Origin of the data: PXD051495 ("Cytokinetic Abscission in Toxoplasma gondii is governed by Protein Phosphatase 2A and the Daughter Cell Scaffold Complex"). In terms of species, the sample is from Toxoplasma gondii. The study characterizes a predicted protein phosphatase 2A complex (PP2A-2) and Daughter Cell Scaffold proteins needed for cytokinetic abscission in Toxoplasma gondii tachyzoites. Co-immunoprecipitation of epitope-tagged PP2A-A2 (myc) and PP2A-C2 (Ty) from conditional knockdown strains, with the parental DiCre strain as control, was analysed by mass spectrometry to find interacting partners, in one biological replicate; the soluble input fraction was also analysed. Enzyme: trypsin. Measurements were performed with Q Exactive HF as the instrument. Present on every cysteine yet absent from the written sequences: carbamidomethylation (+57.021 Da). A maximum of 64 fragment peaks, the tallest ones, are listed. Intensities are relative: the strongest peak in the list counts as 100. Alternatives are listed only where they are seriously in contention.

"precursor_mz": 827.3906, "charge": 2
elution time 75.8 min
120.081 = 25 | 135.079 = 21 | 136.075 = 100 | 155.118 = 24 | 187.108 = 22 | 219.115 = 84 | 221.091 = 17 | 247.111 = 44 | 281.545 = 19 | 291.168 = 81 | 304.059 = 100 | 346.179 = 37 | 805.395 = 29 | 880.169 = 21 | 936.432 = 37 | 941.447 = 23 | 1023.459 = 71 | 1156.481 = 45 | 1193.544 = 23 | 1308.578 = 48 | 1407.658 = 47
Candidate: M[Oxidation]VVDAVSMLDDSLDK
Reliability: probable, 90%
Mods: oxidation on M1
Molecular formula: C68H116N16O27S2
Mass error: +1.8 ppm
Bond coverage: 5 of 14
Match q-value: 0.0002
Order not fixed by the main ion series: M1-V2, D4-V6, L9-K15
Ion assignments:
* 805.395 = y7
* 936.432 = y8
* 1023.459 = y9
* 1308.578 = y12
* 1407.658 = y13
* 247.111 = b2
* 346.179 = b3
* 219.115 = a2
* 187.108 = int VS